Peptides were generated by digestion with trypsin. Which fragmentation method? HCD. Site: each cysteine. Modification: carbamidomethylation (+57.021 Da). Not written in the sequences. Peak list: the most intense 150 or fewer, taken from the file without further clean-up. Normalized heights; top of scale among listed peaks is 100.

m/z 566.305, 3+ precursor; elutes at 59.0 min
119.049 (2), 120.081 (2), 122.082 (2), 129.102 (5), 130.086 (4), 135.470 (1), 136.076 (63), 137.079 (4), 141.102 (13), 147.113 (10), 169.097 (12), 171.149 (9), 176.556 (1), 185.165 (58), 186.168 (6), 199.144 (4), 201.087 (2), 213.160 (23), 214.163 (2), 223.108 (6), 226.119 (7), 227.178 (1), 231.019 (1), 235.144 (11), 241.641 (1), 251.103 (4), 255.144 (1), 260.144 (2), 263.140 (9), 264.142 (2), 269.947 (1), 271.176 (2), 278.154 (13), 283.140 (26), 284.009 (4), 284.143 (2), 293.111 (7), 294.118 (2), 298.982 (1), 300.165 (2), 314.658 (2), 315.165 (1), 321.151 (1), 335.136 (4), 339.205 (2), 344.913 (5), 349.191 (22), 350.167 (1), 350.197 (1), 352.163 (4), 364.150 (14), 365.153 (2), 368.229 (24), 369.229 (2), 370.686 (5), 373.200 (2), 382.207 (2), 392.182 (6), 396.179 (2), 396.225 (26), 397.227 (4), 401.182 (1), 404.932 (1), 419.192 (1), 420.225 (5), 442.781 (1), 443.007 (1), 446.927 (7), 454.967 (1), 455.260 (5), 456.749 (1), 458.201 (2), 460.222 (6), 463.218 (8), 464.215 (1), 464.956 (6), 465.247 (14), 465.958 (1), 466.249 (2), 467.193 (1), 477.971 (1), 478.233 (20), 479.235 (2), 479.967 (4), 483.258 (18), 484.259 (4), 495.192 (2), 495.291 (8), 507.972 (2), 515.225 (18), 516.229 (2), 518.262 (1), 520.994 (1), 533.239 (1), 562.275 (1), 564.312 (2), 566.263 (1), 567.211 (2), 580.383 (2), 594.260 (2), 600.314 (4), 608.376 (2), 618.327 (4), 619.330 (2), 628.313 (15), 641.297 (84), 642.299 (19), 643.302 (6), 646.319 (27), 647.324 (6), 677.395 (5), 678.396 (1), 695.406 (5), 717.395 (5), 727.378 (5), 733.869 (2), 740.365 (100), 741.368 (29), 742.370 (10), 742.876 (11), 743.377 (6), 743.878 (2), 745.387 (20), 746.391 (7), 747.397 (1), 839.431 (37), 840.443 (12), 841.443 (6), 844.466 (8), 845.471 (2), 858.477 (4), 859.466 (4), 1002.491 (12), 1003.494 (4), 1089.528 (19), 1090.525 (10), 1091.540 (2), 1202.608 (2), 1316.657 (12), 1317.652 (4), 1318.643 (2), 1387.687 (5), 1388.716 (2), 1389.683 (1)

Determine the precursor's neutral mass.
(m/z − 1.00728) × 3 = 1695.893 Da.

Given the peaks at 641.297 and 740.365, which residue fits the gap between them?
Difference 99.068, in line with valine (V) (residue mass 99.068).

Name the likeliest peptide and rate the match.
VLPAGGISYVVYEAMK, 0.99

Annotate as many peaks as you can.
- y1-H2O, 129.102
- y1-NH3, 130.086
- imm(Y), 136.076
- imm(Y) isotope, 137.079
- int(PA-CO), 141.102
- y1, 147.113
- int(PA), 169.097
- int(VV-CO), 171.149
- a2, 185.165
- a2 isotope, 186.168
- int(VV), 199.144
- int(EA), 201.087
- b2, 213.160
- b2 isotope, 214.163
- int(SY-CO), 223.108
- int(PAG), 226.119
- int(YV-CO), 235.144
- int(SY), 251.103
- y2-H2O, 260.144
- int(YV), 263.140
- int(YV) isotope, 264.142
- y2, 278.154
- int(PAGG), 283.140
- int(PAGG) isotope, 284.143
- int(YE), 293.111
- int(GGIS), 315.165
- y5(2+), 321.151
- int(LPAG), 339.205
- y3, 349.191
- y3 isotope, 350.197
- int(YEA), 364.150
- int(YEA) isotope, 365.153
- y6(2+), 370.686
- int(VYE), 392.182
- int(PAGGI), 396.225
- int(PAGGI) isotope, 397.227
- y7(2+), 420.225
- y4-H2O, 460.222
- int(VYEA), 463.218
- y4, 478.233
- y4 isotope, 479.235
- int(PAGGIS), 483.258
- int(PAGGIS) isotope, 484.259
- int(YEAM), 495.192
- b6, 495.291
- a7, 580.383
- b7, 608.376
- y5, 641.297
- y5 isotope, 642.299
- y5 2nd isotope, 643.302
- b8-H2O, 677.395
- b8-H2O isotope, 678.396
- b8, 695.406
- y14-H2O(2+), 733.869
- y6, 740.365
- y6 isotope, 741.368
- y6 2nd isotope, 742.370
- y14(2+), 742.876
- y14(2+) isotope, 743.377
- y14(2+) 2nd isotope, 743.878
- y7, 839.431
- b9, 858.477
- y8, 1002.491
- y8 isotope, 1003.494
- y9, 1089.528
- y9 isotope, 1090.525
- y10, 1202.608
- y12, 1316.657
- y12 isotope, 1317.652
- y12 2nd isotope, 1318.643
- y13, 1387.687

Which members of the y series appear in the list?
y1, y2, y3, y4, y5, y6, y7, y8, y9, y10, y12, y13 and y14.